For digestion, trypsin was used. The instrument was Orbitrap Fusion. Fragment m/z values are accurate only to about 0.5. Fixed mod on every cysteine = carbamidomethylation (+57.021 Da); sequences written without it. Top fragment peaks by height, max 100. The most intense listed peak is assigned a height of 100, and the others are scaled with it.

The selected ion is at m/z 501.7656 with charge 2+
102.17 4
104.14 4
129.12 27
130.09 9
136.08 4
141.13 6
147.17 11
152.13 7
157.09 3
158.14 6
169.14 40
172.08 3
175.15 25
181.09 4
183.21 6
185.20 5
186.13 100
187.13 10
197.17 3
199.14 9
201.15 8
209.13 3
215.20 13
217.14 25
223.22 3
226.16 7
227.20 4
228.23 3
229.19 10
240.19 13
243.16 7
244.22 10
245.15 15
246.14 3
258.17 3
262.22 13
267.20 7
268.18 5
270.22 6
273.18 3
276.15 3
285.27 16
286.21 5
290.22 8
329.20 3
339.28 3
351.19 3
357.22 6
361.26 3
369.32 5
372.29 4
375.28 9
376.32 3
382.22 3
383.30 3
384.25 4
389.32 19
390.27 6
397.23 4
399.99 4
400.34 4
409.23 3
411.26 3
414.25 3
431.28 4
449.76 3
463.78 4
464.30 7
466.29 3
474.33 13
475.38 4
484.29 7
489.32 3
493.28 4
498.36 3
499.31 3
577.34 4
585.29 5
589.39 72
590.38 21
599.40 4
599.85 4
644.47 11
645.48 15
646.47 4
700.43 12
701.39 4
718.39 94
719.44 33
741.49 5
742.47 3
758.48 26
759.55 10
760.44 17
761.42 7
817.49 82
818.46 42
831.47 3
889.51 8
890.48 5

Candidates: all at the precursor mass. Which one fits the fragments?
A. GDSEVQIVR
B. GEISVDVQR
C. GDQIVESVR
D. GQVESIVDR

D, which is GQVESIVDR. Matched b and y ions by option: 4 for A, 4 for B, 5 for C and 10 for D.

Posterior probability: 0.99
Ions assigned: y1 175.15; y2 290.22; y3 389.32; y5 589.39; y6 718.39; y7 817.49; b2 186.13; b3 285.27; b4 414.25; y2-NH3 273.18; y6-H2O 700.43; b2-NH3 169.14; b3-H2O 267.20; b4-NH3 397.23; y3 isotope 390.27; y5 isotope 590.38; y6 isotope 719.44; y7 isotope 818.46